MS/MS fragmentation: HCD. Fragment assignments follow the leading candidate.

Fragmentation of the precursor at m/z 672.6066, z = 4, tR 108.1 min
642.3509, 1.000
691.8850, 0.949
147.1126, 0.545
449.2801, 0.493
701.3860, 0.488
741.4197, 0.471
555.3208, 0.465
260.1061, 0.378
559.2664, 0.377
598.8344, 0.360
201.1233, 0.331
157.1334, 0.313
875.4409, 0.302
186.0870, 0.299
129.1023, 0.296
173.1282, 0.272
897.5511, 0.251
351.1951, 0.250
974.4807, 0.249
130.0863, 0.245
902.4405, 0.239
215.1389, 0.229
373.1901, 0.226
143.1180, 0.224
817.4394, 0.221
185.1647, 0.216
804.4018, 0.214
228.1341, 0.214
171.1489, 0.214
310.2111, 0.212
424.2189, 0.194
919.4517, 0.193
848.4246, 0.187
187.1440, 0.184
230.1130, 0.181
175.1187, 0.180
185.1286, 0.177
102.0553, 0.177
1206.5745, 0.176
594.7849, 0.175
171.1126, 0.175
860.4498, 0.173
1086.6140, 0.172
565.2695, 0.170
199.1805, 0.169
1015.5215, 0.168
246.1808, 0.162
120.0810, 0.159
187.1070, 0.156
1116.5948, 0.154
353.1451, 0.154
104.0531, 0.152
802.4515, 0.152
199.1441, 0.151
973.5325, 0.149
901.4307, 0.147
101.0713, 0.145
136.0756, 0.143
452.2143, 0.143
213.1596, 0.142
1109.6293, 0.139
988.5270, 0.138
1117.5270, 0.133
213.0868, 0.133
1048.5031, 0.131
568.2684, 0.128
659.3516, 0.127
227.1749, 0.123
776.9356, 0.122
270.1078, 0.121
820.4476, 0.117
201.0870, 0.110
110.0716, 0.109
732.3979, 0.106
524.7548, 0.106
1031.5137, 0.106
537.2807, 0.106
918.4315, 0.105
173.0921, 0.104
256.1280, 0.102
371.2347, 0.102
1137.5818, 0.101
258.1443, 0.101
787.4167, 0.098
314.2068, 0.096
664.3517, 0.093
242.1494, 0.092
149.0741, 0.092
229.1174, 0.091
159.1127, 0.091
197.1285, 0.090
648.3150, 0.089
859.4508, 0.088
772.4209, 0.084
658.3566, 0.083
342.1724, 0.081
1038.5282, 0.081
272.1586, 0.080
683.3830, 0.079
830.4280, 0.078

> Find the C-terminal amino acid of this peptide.
The residue is lysine (K).

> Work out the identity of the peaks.
147.1126 -> y1 +K; 246.1808 -> y2 +V; 173.1282 -> y3^2 +V; 897.5511 -> y8; 449.2801 -> y8^2; 1109.6293 -> y10 +PD; 555.3208 -> y10^2; 598.8344 -> y11^2 +S; 642.3509 -> y12^2 +S; 691.8850 -> y13^2 +V; 741.4197 -> y14^2 +V; 776.9356 -> y15^2 +A; 820.4476 -> y16^2 +S; 185.1286 -> b2 +AL; 565.2695 -> b5 +NEH; 848.4246 -> b8 +PSV; 1048.5031 -> b10 +AE; 524.7548 -> b10^2; 568.2684 -> b11^2 +S; 1206.5745 -> b12 +A; 129.1023 -> y1-18; 130.0863 -> y1-17; 902.4405 -> b9-17; 1117.5270 -> b11-18; 559.2664 -> b11-18^2; 594.7849 -> b12-18^2; 157.1334 -> a2; 537.2807 -> a5; 143.1180 -> internal VA-28; 159.1127 -> internal SV-28; 171.1126 -> internal VA; 171.1489 -> internal VV-28; 173.0921 -> internal AE-28; 187.1070 -> internal SV; 199.1441 -> internal VV; 201.0870 -> internal AE; 201.1233 -> internal EV-28; 213.0868 -> internal PD; 228.1341 -> internal LN; 229.1174 -> internal EV; 258.1443 -> internal SVA; 102.0553 -> imm. E; 110.0716 -> imm. H

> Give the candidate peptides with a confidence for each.
ALNEHPSVAESAVVSSPDPIRGEVVK
Reliability: confident, 99%
Other candidates: -

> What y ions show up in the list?
y1, y2, y3, y8, y10, y11, y12, y13, y14, y15 and y16.

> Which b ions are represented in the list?
b2, b5, b8, b10, b11 and b12.

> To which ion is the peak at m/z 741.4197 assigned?
What appears at m/z 741.4197 is y14^2, namely the last 14 residues (VVSSPDPIRGEVVK), charge 2+.

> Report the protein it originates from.
Acyl-coenzyme A synthetase ACSM3, mitochondrial (ACSM3, Q53FZ2), residues 496 to 521.